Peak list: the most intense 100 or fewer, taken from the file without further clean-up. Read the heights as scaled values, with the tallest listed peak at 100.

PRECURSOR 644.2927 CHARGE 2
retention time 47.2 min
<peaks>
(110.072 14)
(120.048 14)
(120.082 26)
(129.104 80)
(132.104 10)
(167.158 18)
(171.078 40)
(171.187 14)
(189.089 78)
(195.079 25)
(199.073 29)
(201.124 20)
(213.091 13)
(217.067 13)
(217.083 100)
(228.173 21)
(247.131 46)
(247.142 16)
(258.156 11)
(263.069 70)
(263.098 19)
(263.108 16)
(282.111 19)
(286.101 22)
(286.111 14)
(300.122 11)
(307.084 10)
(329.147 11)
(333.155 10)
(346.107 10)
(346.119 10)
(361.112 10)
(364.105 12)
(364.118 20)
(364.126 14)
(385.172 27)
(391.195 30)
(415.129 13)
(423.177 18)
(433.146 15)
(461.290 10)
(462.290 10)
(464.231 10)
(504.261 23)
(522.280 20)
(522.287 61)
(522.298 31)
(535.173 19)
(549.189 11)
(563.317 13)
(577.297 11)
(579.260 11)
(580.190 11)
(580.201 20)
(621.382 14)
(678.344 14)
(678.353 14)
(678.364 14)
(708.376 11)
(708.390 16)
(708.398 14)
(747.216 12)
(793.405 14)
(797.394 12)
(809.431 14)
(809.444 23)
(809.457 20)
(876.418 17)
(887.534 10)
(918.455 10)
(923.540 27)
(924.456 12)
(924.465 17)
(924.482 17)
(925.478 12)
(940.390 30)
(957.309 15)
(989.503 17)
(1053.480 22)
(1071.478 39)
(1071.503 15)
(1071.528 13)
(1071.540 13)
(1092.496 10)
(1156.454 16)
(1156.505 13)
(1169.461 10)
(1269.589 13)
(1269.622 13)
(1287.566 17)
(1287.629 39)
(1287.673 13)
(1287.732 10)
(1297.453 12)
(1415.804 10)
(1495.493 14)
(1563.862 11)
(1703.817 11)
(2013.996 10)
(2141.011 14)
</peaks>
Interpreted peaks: y1 132.104; y2 247.131; y4 522.287; y6 708.390; y7 809.444; y8 924.465; y9 1071.503; b2 217.083; b3 364.118; b5 580.190; b10 1156.505; y9-H2O 1053.480; b2-H2O 199.073; b3-CH4SO 300.122; b3-H2O 346.107; a2 189.089; KFD internal 391.195; immonium F 120.082
Call: SEM[Oxidation]DTSVKFDL
P(correct): 0.99
Other candidates: none found
Calculated mass: 1286.5700 Da
Error: +0.6 ppm
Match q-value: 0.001
Protein: Integrin alpha-V (ITGAV, P06756)
Protein positions: 735-745
Observed mass: 1286.571 Da
Residues the ladder does not order: S1-E2, S6-V7, K8-F9

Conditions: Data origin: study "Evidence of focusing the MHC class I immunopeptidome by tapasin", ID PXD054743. Organism of origin: Homo sapiens. The sample: strain: LCL 721.220; material: B-lymphoblast cell line; genotype: HLA-B*44:05 W147A mutant with tapasin; extract: MHC class I immunoaffinity purified peptides, acid eluted; fraction: 1. Enzyme field: none; sample not digested. MS/MS acquired on TripleTOF 5600.